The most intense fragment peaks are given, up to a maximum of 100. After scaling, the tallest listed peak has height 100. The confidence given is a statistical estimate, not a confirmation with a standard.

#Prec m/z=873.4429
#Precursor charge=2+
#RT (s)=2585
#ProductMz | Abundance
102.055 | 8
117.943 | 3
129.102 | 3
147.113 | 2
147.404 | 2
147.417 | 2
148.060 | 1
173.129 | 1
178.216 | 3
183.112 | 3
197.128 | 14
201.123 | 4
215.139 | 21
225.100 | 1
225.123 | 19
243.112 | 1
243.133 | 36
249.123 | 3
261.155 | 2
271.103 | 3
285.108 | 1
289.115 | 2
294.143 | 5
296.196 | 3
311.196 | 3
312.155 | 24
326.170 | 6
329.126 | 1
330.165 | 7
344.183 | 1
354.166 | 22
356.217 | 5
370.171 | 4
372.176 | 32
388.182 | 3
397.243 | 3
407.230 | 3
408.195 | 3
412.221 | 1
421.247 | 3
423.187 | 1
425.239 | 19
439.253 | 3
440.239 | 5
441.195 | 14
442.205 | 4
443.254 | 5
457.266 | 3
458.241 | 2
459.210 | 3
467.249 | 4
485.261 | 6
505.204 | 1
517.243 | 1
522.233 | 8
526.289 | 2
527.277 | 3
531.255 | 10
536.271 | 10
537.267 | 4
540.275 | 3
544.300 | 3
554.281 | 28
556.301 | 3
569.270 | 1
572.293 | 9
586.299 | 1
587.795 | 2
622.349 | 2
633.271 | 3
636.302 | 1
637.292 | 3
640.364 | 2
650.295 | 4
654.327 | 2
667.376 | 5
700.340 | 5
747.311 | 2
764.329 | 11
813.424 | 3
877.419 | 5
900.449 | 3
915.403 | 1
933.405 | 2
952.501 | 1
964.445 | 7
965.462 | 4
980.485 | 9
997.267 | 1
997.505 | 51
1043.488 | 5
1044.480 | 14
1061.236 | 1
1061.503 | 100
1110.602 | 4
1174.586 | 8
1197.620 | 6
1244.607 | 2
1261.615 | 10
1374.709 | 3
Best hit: ELELSLPSLNQNM[+15.9949]NK (0.99)
PTMs: oxidation on M13
Theoretical neutral mass: 1744.8666 Da
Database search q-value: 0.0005
Measured neutral mass: 1744.871 Da
Residues whose order the peaks leave open: E1-L2
Fragment assignments:
147.113: y1+
261.155: y2+
408.195: y3+
522.233: y4+
650.295: y5+
764.329: y6+
877.419: y7+
964.445: y8+
1061.503: y9+
531.255: y9++
1174.586: y10+
587.795: y10++
1261.615: y11+
1374.709: y12+
243.133: b2+
372.176: b3+
485.261: b4+
572.293: b5+
129.102: y1-H2O+
458.241: y4-CH4SO+
505.204: y4-NH3+
586.299: y5-CH4SO+
633.271: y5-NH3+
700.340: y6-CH4SO+
747.311: y6-NH3+
813.424: y7-CH4SO+
900.449: y8-CH4SO+
997.505: y9-CH4SO+
1043.488: y9-H2O+
1044.480: y9-NH3+
1110.602: y10-CH4SO+
1197.620: y11-CH4SO+
1244.607: y11-NH3+
225.123: b2-H2O+
354.166: b3-H2O+
467.249: b4-H2O+
554.281: b5-H2O+
102.055: a1+
215.139: a2+
344.183: a3+
457.266: a4+
544.300: a5+
173.129: int. LS-CO
183.112: int. LS-H2O
201.123: int. LS
243.112: int. NQ
312.155: int. ELS-H2O
330.165: int. ELS
356.217: int. LEL
412.221: int. PSLN
443.254: int. LELS
540.275: int. PSLNQ
654.327: int. PSLNQN
965.462: y8+ isotope

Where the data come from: The sample: run type: standard; material: synthetic tryptic peptide pool. Precursors were fragmented using HCD; instrument: Orbitrap Fusion ETD. Sample: chemically synthesised peptides.